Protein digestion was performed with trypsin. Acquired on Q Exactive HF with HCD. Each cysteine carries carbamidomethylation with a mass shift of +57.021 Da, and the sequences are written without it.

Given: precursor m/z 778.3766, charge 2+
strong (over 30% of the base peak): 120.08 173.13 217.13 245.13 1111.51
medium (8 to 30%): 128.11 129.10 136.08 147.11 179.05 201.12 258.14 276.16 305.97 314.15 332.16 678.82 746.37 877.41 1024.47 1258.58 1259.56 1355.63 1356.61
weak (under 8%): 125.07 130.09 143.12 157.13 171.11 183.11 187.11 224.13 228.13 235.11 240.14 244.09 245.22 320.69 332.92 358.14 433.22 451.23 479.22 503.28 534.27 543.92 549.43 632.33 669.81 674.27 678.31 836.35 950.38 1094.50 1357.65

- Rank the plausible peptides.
  * VTPFSFMNENIEK - high, 99%

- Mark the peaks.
  147.11 = y1, 276.16 = y2, 503.28 = y4, 632.33 = y5, 746.37 = y6, 877.41 = y7, 1024.47 = y8, 1111.51 = y9, 1258.58 = y10, 1355.63 = y11, 678.31 = y11++, 201.12 = b2, 129.10 = y1-H2O, 130.09 = y1-NH3, 258.14 = y2-H2O, 1094.50 = y9-NH3, 669.81 = y11-NH3++, 183.11 = b2-H2O, 173.13 = a2, 217.13 = internal PF-CO, 228.13 = internal NI, 235.11 = internal FS, 244.09 = internal NE, 245.13 = internal PF, 314.15 = internal PFS-H2O, 332.16 = internal PFS, 358.14 = internal NEN, 120.08 = immonium F

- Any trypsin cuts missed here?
  No, none.

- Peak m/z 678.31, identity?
  For m/z 678.31, the assignment is y11++: the last 11 residues (PFSFMNENIEK), charge 2+.